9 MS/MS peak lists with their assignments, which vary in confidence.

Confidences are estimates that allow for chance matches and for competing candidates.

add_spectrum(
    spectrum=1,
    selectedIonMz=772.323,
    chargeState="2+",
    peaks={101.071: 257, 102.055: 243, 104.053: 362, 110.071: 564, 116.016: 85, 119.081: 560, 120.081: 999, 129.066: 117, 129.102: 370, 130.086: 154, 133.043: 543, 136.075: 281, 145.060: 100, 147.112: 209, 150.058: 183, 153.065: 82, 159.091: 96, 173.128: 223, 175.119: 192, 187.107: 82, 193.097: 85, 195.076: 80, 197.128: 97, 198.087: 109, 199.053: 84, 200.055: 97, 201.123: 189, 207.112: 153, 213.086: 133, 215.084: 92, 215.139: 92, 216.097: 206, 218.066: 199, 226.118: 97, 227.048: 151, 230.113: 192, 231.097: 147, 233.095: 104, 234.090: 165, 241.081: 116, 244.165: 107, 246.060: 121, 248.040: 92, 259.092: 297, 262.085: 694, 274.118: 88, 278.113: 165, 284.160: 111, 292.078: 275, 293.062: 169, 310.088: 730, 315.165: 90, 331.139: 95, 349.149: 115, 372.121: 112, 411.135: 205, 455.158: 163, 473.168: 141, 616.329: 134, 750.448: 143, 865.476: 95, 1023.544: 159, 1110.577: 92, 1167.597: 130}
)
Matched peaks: Q immonium 101.071; a1 102.055; M immonium 104.053; C(cam) immonium 133.043; y1 150.058; a2 231.097; b2-H2O 241.081; b2 259.092; y2-H2O 292.078; y2 310.088; b3-H2O 372.121; y3 411.135; b4-H2O 473.168
First choice: EEMTQSQVSITC[Carbamidomethyl]M (75%)

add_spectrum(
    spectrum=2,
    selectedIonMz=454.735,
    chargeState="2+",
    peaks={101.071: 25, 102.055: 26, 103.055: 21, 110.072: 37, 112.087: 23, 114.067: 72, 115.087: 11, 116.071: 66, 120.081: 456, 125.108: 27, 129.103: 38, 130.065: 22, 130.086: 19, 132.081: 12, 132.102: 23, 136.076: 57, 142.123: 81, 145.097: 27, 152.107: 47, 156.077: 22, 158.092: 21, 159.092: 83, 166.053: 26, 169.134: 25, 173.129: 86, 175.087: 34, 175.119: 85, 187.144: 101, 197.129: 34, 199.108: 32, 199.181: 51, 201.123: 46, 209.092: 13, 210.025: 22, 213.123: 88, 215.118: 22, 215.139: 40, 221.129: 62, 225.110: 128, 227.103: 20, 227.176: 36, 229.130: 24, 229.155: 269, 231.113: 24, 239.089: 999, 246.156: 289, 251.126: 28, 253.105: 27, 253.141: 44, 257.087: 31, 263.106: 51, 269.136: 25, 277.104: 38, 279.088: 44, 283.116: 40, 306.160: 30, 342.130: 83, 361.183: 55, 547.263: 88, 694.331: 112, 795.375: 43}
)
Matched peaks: R-NH3 immonium 112.087; F immonium 120.081; y1-NH3 158.092; W immonium 159.092; y1 175.119; a2 187.144; b2-H2O 197.129; b2 215.139; y2-NH3 229.130; y2 246.156; y3 361.183; y4 547.263; y5 694.331; y6 795.375
First choice: LTFWDAR (99%)
Explained intensity: 32%
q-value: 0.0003

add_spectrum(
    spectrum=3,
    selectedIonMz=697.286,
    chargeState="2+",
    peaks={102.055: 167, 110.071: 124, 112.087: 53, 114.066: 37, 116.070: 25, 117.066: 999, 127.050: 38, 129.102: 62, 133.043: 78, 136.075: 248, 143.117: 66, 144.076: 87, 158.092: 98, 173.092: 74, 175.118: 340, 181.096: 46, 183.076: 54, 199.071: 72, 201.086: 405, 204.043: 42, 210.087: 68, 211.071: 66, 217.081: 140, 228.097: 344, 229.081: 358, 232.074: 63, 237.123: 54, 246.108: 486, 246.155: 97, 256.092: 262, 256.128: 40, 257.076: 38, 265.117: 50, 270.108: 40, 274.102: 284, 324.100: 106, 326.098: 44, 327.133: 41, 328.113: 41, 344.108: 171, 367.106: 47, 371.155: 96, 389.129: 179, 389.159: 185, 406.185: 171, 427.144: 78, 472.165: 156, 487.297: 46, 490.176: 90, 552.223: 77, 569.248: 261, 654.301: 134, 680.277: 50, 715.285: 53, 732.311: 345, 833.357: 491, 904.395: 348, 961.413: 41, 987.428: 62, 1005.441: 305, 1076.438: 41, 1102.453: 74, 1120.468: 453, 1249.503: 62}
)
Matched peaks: E immonium 102.055; R-NH3 immonium 112.087; a1 117.066; C(cam) immonium 133.043; Y immonium 136.075; y1-NH3 158.092; internal TA 173.092; y1 175.118; internal DT-H2O 199.071; internal DT 217.081; internal C[Carbamidomethyl]A 232.074; internal TY-CO 237.123; a2 246.108; y2 246.155; b2-H2O 256.092; internal TY 265.117; b2 274.102; internal YC[Carbamidomethyl] 324.100; internal YY 327.133; b3 389.129; y3-NH3 389.159; y3 406.185; b4-H2O 472.165; b4 490.176; y4-NH3 552.223; y4 569.248; y5-NH3 715.285; y5 732.311; y6 833.357; y7 904.395; y8-H2O 987.428; y8 1005.441; y9-H2O 1102.453; y9 1120.468; y10 1249.503
First choice: [Carbamyl]-TEDTATYYC[Carbamidomethyl]AR (85%)
Explained intensity: 72%
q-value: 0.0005

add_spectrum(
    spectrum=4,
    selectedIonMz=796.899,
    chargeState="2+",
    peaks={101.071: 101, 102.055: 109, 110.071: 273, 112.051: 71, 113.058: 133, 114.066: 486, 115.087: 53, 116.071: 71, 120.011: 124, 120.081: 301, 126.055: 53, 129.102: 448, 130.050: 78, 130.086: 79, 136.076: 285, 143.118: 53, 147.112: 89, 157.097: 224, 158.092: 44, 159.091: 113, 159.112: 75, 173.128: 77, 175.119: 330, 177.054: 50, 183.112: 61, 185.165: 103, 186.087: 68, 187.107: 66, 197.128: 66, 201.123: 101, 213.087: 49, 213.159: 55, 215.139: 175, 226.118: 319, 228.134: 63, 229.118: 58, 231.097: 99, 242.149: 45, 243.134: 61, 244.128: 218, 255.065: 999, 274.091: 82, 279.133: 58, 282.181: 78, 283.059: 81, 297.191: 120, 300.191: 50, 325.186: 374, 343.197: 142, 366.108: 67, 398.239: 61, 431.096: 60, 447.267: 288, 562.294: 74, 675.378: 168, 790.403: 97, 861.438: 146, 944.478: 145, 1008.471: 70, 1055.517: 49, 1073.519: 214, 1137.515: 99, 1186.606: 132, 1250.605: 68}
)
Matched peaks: E immonium 102.055; a1 129.102; b1 157.097; y1-NH3 158.092; y1 175.119; b2-H2O 226.118; b2 244.128; internal SVI-H2O 282.181; internal SVI 300.191; b3-H2O 325.186; b3 343.197; y4 447.267; y5 562.294; y6 675.378; y7 790.403; y8 861.438; y9-CH4SO 944.478; y9 1008.471; y10-CH4SO 1073.519; y10 1137.515; y11-CH4SO 1186.606; y11 1250.605
First choice: [Carbamyl]-LSVIEM[Oxidation]ADLDGSKR (85%)
Explained intensity: 42%
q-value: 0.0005
Protein match: Pro-epidermal growth factor (Egf, P07522)
Residues: 665-678

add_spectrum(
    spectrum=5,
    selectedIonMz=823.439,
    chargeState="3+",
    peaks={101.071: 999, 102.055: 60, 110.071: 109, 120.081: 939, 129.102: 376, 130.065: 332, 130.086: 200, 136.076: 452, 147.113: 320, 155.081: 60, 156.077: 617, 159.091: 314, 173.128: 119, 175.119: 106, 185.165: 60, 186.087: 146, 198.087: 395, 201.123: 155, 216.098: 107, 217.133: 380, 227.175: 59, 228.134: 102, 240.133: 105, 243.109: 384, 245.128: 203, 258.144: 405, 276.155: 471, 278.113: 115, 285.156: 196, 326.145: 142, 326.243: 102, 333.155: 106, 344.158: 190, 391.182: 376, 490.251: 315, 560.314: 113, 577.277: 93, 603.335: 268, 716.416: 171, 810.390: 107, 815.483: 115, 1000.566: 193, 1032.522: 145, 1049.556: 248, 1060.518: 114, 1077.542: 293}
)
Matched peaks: a1 101.071; E immonium 102.055; F immonium 120.081; y1-H2O 129.102; y1-NH3 130.086; Y immonium 136.076; y1 147.113; internal PG 155.081; internal GQ 186.087; internal NT-H2O 198.087; internal NT 216.098; internal PF-CO 217.133; internal LL 227.175; internal QV 228.134; b2 243.109; internal PF 245.128; y2-H2O 258.144; y2 276.155; internal GQV 285.156; b3-H2O 326.145; internal VLL 326.243; internal FGQ 333.155; b3 344.158; y3 391.182; y4 490.251; internal PFFGQ 577.277; y5 603.335; y6 716.416; b6 810.390; y7 815.483; y9 1000.566; a9 1049.556; b9-NH3 1060.518; b9 1077.542
First choice: [Carbamidomethyl]-ANTFYRPGLPFFGQVLLVDEK (70%)

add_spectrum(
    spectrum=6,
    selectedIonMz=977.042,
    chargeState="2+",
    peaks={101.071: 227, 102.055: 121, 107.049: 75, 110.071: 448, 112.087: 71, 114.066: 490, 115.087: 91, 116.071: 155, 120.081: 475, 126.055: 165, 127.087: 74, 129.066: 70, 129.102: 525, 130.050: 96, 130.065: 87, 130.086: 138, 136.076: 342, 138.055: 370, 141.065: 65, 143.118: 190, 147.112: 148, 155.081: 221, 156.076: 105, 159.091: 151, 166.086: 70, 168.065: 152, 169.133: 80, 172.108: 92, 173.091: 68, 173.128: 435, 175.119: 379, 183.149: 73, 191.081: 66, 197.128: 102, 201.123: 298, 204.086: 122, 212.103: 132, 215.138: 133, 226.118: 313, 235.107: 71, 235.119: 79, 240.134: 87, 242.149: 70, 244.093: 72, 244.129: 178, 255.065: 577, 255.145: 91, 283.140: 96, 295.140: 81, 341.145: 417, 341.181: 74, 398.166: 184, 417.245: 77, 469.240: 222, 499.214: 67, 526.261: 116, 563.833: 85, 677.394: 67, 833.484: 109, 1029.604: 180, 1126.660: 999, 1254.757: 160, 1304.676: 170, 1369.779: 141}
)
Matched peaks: E immonium 102.055; R-NH3 immonium 112.087; F immonium 120.081; a2 173.128; y1 175.119; b2 201.123; internal GPG 212.103; internal PGA 226.118; internal GAD 244.093; internal GPGA 283.140; internal PGAD 341.145; b4-H2O 341.181; y3 417.245; internal PGADK 469.240; y10^2 563.833; y5 677.394; y7 833.484; y9 1029.604; y10 1126.660; y11 1254.757; y12 1369.779
First choice: SITGPGADKPPVGVFIIER (99%)
Explained intensity: 41%
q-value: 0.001
Protein match: Cadherin-1 (Cdh1, Q9R0T4)
Residues: 195-213

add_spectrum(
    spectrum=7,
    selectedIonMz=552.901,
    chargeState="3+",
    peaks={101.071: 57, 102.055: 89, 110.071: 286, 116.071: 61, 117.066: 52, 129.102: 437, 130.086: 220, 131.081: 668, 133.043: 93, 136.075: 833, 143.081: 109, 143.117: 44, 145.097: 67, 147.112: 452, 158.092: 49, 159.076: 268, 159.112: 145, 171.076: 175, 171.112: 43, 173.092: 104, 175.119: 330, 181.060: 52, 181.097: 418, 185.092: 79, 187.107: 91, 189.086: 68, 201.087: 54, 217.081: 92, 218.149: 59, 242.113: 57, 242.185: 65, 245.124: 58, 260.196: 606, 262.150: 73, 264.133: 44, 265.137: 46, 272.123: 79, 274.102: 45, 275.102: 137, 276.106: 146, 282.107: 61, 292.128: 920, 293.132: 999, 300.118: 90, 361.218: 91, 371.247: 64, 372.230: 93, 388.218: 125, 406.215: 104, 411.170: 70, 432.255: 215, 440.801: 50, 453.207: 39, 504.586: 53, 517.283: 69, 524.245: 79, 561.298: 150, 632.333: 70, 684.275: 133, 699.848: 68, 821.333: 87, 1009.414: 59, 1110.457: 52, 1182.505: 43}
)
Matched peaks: H immonium 110.071; a2 131.081; C(cam) immonium 133.043; Y immonium 136.075; y1-NH3 158.092; b2 159.076; y1 175.119; b3 274.102; y6^2 411.170; y3 453.207; y4 524.245; y5 684.275; y6 821.333; y8 1009.414; y9 1110.457
First choice: SADTTATSTHC[Carbamidomethyl]AYDR (98%)
Explained intensity: 29%
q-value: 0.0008
Protein match: Deoxyribonuclease-1 (Dnase1, P21704)
Residues: 221-235

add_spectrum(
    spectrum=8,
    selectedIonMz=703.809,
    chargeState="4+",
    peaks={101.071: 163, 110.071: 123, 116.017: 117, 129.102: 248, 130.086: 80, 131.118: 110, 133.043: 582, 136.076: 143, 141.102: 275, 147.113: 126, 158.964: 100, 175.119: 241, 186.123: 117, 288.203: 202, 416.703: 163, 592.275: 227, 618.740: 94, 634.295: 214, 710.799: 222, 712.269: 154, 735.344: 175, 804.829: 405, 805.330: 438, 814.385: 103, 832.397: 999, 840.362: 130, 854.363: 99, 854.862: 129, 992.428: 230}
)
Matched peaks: H immonium 110.071; C(cam) immonium 133.043; y1 175.119; b1 186.123; y2 288.203; y7^2 416.703; y5 634.295; b14^2 710.799; y6 735.344; b16^2 804.829; b16^2 13C 805.330; y7-H2O 814.385; y7 832.397; b8 840.362; b17^2 854.363; b17^2 13C 854.862; y8 992.428
First choice: [Carbamidomethyl]-KPPDAGGC[Carbamidomethyl]VHGDGDMGVLC[Carbamidomethyl]PTGC[Carbamidomethyl]ELR (35%)

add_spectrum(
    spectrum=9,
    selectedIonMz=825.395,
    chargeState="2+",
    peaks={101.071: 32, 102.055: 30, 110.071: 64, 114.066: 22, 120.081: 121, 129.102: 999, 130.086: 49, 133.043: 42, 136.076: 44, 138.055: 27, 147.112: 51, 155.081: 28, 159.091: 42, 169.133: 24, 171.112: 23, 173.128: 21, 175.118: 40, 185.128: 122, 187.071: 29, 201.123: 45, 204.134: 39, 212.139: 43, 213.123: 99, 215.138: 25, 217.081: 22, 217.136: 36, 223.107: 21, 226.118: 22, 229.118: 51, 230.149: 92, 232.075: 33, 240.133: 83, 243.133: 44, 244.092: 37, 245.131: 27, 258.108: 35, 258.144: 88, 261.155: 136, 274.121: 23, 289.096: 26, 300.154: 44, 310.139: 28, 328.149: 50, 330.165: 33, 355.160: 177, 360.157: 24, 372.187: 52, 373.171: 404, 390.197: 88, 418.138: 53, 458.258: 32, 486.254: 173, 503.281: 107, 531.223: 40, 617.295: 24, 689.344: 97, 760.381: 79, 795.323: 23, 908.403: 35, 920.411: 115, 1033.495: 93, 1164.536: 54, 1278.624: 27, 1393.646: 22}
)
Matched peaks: E immonium 102.055; a1 129.102; y1-NH3 130.086; C(cam) immonium 133.043; y1 147.112; internal GE 187.071; internal DL-CO 201.123; y2 204.134; internal EL-CO 215.138; internal TD 217.081; internal LM-CO 217.136; internal DL 229.118; a2 230.149; internal C[Carbamidomethyl]A 232.075; b2-H2O 240.133; internal EL 243.133; internal EGG 244.092; internal LM 245.131; internal AGE 258.108; b2 258.144; y3 261.155; internal LC[Carbamidomethyl] 274.121; internal C[Carbamidomethyl]AG 289.096; internal GEL 300.154; internal TDL 330.165; b3-H2O 355.160; internal DLM 360.157; y4-H2O 372.187; b3 373.171; y4 390.197; internal C[Carbamidomethyl]AGE 418.138; a4 458.258; b4 486.254; y5 503.281; b5 617.295; y7 689.344; y8 760.381; y9 920.411; y10 1033.495; y11 1164.536
First choice: [Carbamidomethyl]-VTDLMLC[Carbamidomethyl]AGELEGGK (75%)

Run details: Sample origin: Rattus norvegicus. Scent marks, urine or clitoral gland extracts diluted in 25 mM ammonium bicarbonate, in-solution trypsin digestion; nanoLC C18 (50 cm) 3-40% acetonitrile gradient, Q Exactive or Q Exactive HF, DDA top-10 HCD, label-free quantification. Protease for the digest: trypsin.